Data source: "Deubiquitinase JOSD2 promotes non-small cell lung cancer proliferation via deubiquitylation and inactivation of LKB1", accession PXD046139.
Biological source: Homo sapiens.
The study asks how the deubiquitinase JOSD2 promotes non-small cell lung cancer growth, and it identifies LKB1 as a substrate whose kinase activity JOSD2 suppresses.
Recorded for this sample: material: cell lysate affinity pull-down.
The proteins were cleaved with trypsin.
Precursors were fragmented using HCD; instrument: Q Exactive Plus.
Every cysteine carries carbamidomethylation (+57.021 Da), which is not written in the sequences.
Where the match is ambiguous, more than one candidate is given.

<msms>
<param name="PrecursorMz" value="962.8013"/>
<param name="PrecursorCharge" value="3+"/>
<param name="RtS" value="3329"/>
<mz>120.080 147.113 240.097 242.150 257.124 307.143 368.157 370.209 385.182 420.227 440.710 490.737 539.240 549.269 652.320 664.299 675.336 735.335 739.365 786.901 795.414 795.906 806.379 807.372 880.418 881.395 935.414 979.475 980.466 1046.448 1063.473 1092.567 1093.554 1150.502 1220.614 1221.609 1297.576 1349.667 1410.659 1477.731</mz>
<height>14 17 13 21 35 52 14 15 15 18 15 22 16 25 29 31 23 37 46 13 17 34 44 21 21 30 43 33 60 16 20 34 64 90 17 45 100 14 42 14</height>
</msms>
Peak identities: 1297.58 is y11, 1150.50 is y10, 307.14 is y2, 806.38 is y7, 935.41 is y8, 1410.66 is y12, 735.34 is y6, 257.12 is int(QQ), 1092.57 is b10, 979.48 is b9, 664.30 is y5, 652.32 is b6, 549.27 is y4, 880.42 is b8, 242.15 is int(LQ), 1063.47 is y9, 420.23 is y3, 1220.61 is b11, 147.11 is y1, 795.41 is b14++, 539.24 is b5, 1046.45 is y9-NH3, 440.71 is b8++, 370.21 is int(LQQ), 385.18 is int(QQQ), 120.08 is imm. F, 786.90 is b14-NH3++
Assignment: CAVHALNNVLQQQLFSQEAADEICK
Estimated confidence: 99%
Modified residues: only the fixed ones; Chemical formula: C122H196N36O41S2; Monoisotopic mass: 2885.3800 Da; Intensity explained: 68%; Cleavages seen: 18 of 24; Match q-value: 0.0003; From protein: Josephin-2 (JOSD2, Q8TAC2); Position in protein: 24-48; Species: Homo sapiens; Observed mass: 2885.382 Da; Order not shown by the fragments: C1-A5